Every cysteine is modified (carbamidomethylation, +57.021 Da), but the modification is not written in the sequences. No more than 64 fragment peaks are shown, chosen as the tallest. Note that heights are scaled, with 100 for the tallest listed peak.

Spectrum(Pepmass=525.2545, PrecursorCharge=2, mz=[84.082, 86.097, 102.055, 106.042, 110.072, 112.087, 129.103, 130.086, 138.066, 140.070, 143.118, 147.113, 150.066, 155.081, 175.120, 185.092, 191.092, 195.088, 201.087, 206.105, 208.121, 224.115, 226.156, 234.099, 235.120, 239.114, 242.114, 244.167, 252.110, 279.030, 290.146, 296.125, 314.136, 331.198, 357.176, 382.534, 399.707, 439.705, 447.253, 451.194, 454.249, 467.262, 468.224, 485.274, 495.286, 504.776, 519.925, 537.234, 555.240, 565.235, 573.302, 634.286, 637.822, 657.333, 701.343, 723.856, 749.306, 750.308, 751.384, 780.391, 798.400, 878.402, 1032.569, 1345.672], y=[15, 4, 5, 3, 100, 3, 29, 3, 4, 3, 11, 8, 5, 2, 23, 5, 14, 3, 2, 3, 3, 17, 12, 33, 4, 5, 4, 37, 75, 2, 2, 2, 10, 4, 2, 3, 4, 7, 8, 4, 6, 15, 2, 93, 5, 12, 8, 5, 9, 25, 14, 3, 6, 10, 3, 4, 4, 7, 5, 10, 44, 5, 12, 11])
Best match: GGHPTDPGSPK (99%)
Calculated monoisotopic mass: 1048.4938 Da
Backbone bonds with an ion: 7 of 10
Protein match: Deoxyguanosinetriphosphate triphosphohydrolase-like protein (dgt, A0ABY3Z6P8)
Organism: Streptomyces rimosus
Explained peaks: immonium K-NH3 (84.082), immonium H (110.072), y1-H2O (129.103), y1-NH3 (130.086), y1 (147.113), internal-PG (155.081), internal-SP (185.092), internal-GH (195.088), a3 (224.115), y2-H2O (226.156), b3-H2O (234.099), internal-HP (235.120), internal-PGS (242.114), y2 (244.167), b3 (252.110), internal-PTD-H2O (296.125), internal-PTD (314.136), y3 (331.198), y8²⁺ (399.707), internal-HPTD (451.194), y5-H2O (467.262), y9²⁺ (468.224), y5 (485.274), internal-PTDPGS (555.240), b6 (565.235), y7 (701.343), y8-H2O (780.391), y8 (798.400)

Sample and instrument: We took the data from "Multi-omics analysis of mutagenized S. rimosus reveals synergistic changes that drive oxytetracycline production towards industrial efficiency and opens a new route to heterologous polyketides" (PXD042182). Sample species: Streptomyces rimosus subsp. rimosus. Experimental condition: material: cells. Digest: trypsin. The instrument in this experiment was Q Exactive HF. Charge deconvolution was applied to those fragments whose charge was readable.